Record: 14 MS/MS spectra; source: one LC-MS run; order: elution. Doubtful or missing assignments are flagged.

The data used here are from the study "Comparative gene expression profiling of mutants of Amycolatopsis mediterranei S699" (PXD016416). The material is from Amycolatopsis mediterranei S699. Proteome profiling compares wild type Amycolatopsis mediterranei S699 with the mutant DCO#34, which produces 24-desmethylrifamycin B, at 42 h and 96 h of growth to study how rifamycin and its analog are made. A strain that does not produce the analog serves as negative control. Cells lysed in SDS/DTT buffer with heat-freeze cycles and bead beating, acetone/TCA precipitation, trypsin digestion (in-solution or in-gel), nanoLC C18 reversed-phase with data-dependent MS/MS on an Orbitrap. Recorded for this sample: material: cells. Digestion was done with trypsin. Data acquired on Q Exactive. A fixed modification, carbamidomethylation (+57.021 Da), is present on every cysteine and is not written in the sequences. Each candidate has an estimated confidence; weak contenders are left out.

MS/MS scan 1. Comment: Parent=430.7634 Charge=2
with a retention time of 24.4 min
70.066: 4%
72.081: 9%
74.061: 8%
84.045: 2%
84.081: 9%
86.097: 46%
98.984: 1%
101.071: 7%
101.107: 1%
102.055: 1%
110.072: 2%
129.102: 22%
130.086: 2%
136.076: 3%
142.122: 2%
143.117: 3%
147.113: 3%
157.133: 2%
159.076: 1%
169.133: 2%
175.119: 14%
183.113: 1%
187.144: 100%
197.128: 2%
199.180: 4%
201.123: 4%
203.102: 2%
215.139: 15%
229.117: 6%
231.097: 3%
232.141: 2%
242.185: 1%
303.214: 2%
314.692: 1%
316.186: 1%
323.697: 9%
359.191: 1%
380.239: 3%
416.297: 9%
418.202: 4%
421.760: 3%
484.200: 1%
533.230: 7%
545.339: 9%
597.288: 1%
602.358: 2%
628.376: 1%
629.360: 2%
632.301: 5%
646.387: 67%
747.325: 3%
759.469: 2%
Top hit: TITELKR, almost certain
Theoretical neutral mass: 859.5127 Da
Intensity explained: 75%
Measured neutral mass: 859.512 Da
Stretches of unproven order: none
Peak annotations:
* 74.061 = a1
* 84.045 = immonium E-H2O
* 84.081 = immonium K-NH3
* 86.097 = immonium L/I
* 101.107 = immonium K
* 102.055 = immonium E
* 175.119 = y1
* 187.144 = a2
* 197.128 = b2-H2O
* 203.102 = internal-TE-CO
* 215.139 = b2
* 231.097 = internal-TE
* 242.185 = internal-LK
* 303.214 = y2
* 314.692 = y5-H2O 2+
* 316.186 = b3
* 323.697 = y5 2+
* 380.239 = y6 2+
* 416.297 = y3
* 421.760 = parent-H2O 2+
* 545.339 = y4
* 628.376 = y5-H2O
* 629.360 = y5-NH3
* 646.387 = y5
* 759.469 = y6

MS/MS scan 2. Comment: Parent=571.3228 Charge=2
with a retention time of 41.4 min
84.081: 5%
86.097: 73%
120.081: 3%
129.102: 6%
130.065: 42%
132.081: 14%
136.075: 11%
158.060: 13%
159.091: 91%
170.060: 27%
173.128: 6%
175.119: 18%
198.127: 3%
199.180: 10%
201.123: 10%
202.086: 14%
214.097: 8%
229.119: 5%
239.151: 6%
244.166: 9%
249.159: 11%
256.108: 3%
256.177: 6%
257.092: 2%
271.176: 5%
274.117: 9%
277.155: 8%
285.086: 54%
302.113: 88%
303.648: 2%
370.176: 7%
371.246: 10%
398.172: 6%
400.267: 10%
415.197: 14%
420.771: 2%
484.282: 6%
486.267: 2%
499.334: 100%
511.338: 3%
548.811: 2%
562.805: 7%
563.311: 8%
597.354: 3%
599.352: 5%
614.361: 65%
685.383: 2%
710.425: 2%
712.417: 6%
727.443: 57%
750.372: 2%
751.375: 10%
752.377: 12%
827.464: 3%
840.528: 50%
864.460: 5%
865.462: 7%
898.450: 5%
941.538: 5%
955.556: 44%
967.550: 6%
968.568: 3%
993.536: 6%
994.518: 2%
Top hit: WDIIDVRPK, almost certain
Theoretical neutral mass: 1140.6291 Da
Intensity explained: 64%
Measured neutral mass: 1140.631 Da
Stretches of unproven order: P8-K9
Peak annotations:
* 84.081 = immonium K-NH3
* 86.097 = immonium L/I
* 129.102 = y1-H2O
* 159.091 = immonium W
* 201.123 = internal-DI-CO
* 229.119 = internal-DI
* 244.166 = y2
* 256.177 = internal-VR
* 274.117 = a2
* 302.113 = b2
* 400.267 = y3
* 415.197 = b3
* 420.771 = y7 2+
* 499.334 = y4
* 562.805 = parent-NH3 2+
* 563.311 = parent-NH3 2+ iso1
* 614.361 = y5
* 710.425 = y6-NH3
* 727.443 = y6
* 840.528 = y7
* 955.556 = y8

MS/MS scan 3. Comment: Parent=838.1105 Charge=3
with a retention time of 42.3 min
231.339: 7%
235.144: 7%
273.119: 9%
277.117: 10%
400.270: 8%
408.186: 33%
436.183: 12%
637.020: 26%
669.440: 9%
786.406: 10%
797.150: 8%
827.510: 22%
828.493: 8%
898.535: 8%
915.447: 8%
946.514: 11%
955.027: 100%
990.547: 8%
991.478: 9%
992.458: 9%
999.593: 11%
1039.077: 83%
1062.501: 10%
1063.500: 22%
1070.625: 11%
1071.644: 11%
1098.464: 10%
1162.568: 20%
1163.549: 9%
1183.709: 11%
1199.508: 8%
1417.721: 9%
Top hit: ASGGYPAPGEGGTQVLATAGTGLVKPR, highly likely
Theoretical neutral mass: 2511.3082 Da
Intensity explained: 62%
Measured neutral mass: 2511.310 Da
Stretches of unproven order: A1-G4, P8-V15, G20-T21, G22-V24, K25-R27
Peak annotations:
* 273.119 = b4
* 400.270 = y3
* 408.186 = a5
* 436.183 = b5
* 669.440 = y6
* 827.510 = y8
* 898.535 = y9
* 946.514 = y20-NH3 2+
* 955.027 = y20 2+
* 990.547 = y21 2+
* 999.593 = y10
* 1039.077 = y22 2+
* 1070.625 = y11
* 1183.709 = y12

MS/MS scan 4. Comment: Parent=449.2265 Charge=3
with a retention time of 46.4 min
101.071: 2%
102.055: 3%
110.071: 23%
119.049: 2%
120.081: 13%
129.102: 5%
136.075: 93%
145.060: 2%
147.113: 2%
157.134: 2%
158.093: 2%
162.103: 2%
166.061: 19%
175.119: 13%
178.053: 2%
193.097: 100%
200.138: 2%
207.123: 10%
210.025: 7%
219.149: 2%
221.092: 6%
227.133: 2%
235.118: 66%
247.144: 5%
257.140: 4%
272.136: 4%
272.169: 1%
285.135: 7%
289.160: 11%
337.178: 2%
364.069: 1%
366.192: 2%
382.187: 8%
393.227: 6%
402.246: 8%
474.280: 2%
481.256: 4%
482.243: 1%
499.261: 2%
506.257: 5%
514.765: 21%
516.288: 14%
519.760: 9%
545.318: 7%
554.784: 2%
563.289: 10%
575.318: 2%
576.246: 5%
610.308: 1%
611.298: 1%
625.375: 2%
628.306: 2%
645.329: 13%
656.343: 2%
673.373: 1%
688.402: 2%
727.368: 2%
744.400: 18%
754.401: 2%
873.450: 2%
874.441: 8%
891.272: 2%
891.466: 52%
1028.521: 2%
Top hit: GYPHFVENLNR, almost certain
Theoretical neutral mass: 1344.6575 Da
Intensity explained: 84%
Measured neutral mass: 1344.658 Da
Stretches of unproven order: G1-Y2
Peak annotations:
* 102.055 = immonium E
* 110.071 = immonium H
* 120.081 = immonium F
* 136.075 = immonium Y
* 158.093 = y1-NH3
* 175.119 = y1
* 193.097 = a2
* 207.123 = internal-PH-CO
* 219.149 = internal-FV-CO
* 221.092 = b2
* 235.118 = internal-PH
* 247.144 = internal-FV
* 257.140 = internal-HF-CO
* 272.136 = y2-NH3
* 285.135 = internal-HF
* 289.160 = y2
* 382.187 = internal-PHF
* 402.246 = y3
* 481.256 = internal-PHFV
* 499.261 = y4-NH3
* 506.257 = y8-NH3 2+
* 514.765 = y8 2+
* 516.288 = y4
* 554.784 = y9-NH3 2+
* 563.289 = y9 2+
* 628.306 = y5-NH3
* 645.329 = y5
* 727.368 = y6-NH3
* 744.400 = y6
* 873.450 = y7-H2O
* 874.441 = y7-NH3
* 891.466 = y7
* 1028.521 = y8

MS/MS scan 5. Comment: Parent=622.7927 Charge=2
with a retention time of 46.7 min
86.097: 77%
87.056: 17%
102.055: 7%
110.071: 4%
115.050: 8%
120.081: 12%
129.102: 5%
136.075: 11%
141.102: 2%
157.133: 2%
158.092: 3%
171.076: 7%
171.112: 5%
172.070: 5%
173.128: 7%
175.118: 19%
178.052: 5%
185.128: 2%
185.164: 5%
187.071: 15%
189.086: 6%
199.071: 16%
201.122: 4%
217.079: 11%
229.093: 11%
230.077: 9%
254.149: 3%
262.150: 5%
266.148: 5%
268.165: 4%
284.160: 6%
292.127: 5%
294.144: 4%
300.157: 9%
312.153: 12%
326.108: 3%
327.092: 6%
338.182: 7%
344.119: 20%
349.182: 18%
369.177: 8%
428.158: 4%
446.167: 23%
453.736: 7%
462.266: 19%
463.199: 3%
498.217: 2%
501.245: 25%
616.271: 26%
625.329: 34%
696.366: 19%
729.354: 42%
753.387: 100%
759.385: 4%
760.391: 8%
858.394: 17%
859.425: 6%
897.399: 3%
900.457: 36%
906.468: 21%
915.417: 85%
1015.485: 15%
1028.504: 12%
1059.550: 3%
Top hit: ESIGELDYYR, almost certain
Theoretical neutral mass: 1243.5721 Da
Intensity explained: 47%
Measured neutral mass: 1243.571 Da
Stretches of unproven order: E1-S2
Peak annotations:
* 86.097 = immonium L/I
* 102.055 = a1
* 136.075 = immonium Y
* 158.092 = y1-NH3
* 171.112 = internal-IG
* 173.128 = internal-SI-CO
* 175.118 = y1
* 187.071 = internal-GE
* 189.086 = a2
* 199.071 = b2-H2O
* 201.122 = internal-SI
* 217.079 = b2
* 300.157 = internal-IGE
* 312.153 = b3-H2O
* 338.182 = y2
* 369.177 = b4-H2O
* 498.217 = b5-H2O
* 501.245 = y3
* 616.271 = y4
* 729.354 = y5
* 858.394 = y6
* 897.399 = y7-H2O
* 915.417 = y7
* 1028.504 = y8
Probably co-isolated: GGNDFGAYLSSR, 2+, precursor 622.29. Ions: b2 115.050, b3 229.093, y2 262.150, b4 344.119, y3 349.182, y4 462.266, y5 625.329, y6 696.366, y7 753.387, y8 900.457, y9 1015.485

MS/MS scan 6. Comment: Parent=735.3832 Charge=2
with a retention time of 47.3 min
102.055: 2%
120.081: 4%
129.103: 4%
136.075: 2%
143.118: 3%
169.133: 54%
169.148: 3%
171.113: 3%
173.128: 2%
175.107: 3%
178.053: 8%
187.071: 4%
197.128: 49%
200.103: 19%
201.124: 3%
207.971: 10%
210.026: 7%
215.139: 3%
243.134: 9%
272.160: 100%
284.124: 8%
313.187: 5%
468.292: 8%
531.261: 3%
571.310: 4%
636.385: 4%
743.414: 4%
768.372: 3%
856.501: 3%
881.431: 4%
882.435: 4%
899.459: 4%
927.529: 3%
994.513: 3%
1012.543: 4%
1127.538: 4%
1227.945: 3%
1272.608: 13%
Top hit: AQLQGSGGSLIGEPVG, highly likely
Theoretical neutral mass: 1468.7522 Da
Intensity explained: 73%
Measured neutral mass: 1468.752 Da
Stretches of unproven order: A1-Q2, Q4-L10, G12-E13, V15-G16
Peak annotations:
* 102.055 = immonium E
* 143.118 = internal-IG-CO
* 169.133 = internal-PV-CO
* 171.113 = internal-IG
* 173.128 = internal-SL-CO
* 175.107 = y2
* 187.071 = internal-GE
* 197.128 = internal-PV
* 200.103 = b2
* 201.124 = internal-SL
* 272.160 = y3
* 284.124 = internal-GEP
* 313.187 = b3
* 571.310 = y6
* 768.372 = b9-H2O
* 882.435 = b10-NH3
* 899.459 = b10
* 1012.543 = b11

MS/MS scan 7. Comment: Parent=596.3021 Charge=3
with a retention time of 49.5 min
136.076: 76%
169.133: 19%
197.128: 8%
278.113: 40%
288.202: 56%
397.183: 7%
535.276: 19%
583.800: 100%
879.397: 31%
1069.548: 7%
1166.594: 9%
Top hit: GGYFPVPPVDHFADLR, highly likely
Theoretical neutral mass: 1785.8839 Da
Intensity explained: 90%
Measured neutral mass: 1785.884 Da
Stretches of unproven order: G1-Y3, F4-V6, P8-D14, L15-R16
Peak annotations:
* 136.076 = immonium Y
* 169.133 = internal-PV-CO
* 197.128 = internal-PV
* 278.113 = b3
* 288.202 = y2
* 535.276 = y9 2+
* 583.800 = y10 2+
* 1069.548 = y9
* 1166.594 = y10

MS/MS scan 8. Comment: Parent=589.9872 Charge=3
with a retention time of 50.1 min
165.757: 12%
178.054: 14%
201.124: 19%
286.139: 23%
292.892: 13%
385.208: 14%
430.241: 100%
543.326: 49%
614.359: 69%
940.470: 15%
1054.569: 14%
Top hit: IGDVPTDELTLALPASR, highly likely
Theoretical neutral mass: 1766.9414 Da
Intensity explained: 79%
Measured neutral mass: 1766.940 Da
Stretches of unproven order: I1-D3, P5-L9, T10-L11, P14-R17
Peak annotations:
* 286.139 = b3
* 385.208 = b4
* 430.241 = y4
* 543.326 = y5
* 614.359 = y6
* 940.470 = b9

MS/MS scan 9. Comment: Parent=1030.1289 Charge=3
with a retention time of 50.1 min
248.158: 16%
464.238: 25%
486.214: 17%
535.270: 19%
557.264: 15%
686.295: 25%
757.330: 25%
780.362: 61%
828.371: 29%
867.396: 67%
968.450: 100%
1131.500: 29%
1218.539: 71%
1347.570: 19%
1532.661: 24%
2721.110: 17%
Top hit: AVEADAEAAADAATGIEGGAESYTSGSTATDTK, highly likely
Theoretical neutral mass: 3087.3640 Da
Intensity explained: 94%
Measured neutral mass: 3087.365 Da
Stretches of unproven order: A1-D5, A6-E7, A10-E17, G18-A20, G26-T28, T30-D31, T32-K33
Peak annotations:
* 248.158 = y2
* 464.238 = y4
* 486.214 = b5
* 535.270 = y5
* 686.295 = b7
* 757.330 = b8
* 780.362 = y8
* 828.371 = b9
* 867.396 = y9
* 968.450 = y10
* 1131.500 = y11
* 1218.539 = y12
* 1347.570 = y13
* 1532.661 = y16

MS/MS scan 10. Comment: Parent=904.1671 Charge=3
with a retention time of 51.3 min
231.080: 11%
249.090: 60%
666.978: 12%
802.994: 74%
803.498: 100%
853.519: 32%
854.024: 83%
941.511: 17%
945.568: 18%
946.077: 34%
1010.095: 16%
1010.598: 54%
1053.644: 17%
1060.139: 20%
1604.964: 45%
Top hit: M[Oxidation]TTQDVEAITPQTLINIRPIGAAIK, about even
Measured neutral mass: 2709.479 Da
Peak annotations:
* 231.080 = b2-H2O
* 249.090 = b2
* 802.994 = y15 2+
* 803.498 = y15 2+ iso1
* 853.519 = y16 2+
* 945.568 = y18 2+
* 946.077 = y18 2+ iso1
* 1010.095 = y19 2+
* 1604.964 = y15

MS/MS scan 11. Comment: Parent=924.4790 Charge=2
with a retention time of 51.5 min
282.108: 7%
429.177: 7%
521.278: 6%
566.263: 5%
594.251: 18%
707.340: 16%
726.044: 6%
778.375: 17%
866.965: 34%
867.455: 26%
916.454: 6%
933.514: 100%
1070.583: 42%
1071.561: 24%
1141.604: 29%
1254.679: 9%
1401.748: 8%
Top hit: DPSFFLAHPTTIAAFGR, highly likely
Theoretical neutral mass: 1846.9366 Da
Intensity explained: 81%
Measured neutral mass: 1846.943 Da
Stretches of unproven order: P2-F4, P9-I12, A13-R17
Peak annotations:
* 282.108 = b3-H2O
* 429.177 = b4-H2O
* 521.278 = y5
* 594.251 = b5
* 707.340 = b6
* 778.375 = b7
* 866.965 = y16 2+
* 933.514 = y9
* 1070.583 = y10
* 1141.604 = y11
* 1254.679 = y12
* 1401.748 = y13

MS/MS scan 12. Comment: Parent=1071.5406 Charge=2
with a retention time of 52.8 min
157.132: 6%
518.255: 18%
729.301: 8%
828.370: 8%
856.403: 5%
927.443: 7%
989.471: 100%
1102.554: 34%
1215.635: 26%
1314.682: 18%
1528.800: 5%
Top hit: ALADDGADVVLLPTSWGAGEGK, highly likely
Theoretical neutral mass: 2141.0641 Da
Intensity explained: 98%
Measured neutral mass: 2141.067 Da
Stretches of unproven order: A1-A7, P13-W16, G17-K22
Peak annotations:
* 157.132 = a2
* 518.255 = y6
* 729.301 = b8
* 828.370 = b9
* 927.443 = b10
* 989.471 = y10
* 1102.554 = y11
* 1215.635 = y12
* 1314.682 = y13
* 1528.800 = y15

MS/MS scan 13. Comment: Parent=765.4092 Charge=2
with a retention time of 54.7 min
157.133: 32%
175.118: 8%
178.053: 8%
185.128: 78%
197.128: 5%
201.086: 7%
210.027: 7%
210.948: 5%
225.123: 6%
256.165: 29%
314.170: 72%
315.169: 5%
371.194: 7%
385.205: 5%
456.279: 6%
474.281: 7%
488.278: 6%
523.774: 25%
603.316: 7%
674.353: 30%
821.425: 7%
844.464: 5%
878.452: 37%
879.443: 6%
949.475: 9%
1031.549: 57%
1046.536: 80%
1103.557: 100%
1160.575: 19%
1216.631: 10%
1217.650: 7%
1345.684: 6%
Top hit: LAELGPAGFAEWLR, almost certain
Theoretical neutral mass: 1528.8038 Da
Intensity explained: 74%
Measured neutral mass: 1528.804 Da
Stretches of unproven order: L1-A2, W12-L13
Peak annotations:
* 157.133 = a2
* 175.118 = y1
* 185.128 = b2
* 201.086 = internal-AE
* 314.170 = b3
* 474.281 = y3
* 523.774 = y9 2+
* 603.316 = y4
* 674.353 = y5
* 821.425 = y6
* 878.452 = y7
* 949.475 = y8
* 1046.536 = y9
* 1103.557 = y10
* 1216.631 = y11
* 1345.684 = y12

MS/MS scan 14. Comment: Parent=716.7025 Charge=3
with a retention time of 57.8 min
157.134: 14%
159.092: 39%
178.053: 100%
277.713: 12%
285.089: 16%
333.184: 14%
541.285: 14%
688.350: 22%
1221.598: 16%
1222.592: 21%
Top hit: WDNTIAILTGDFLFAHASR, about even
Measured neutral mass: 2147.086 Da
Peak annotations:
* 159.092 = immonium W
* 333.184 = y3
* 541.285 = y5
* 688.350 = y6
* 1221.598 = y11
* 1222.592 = y11 iso1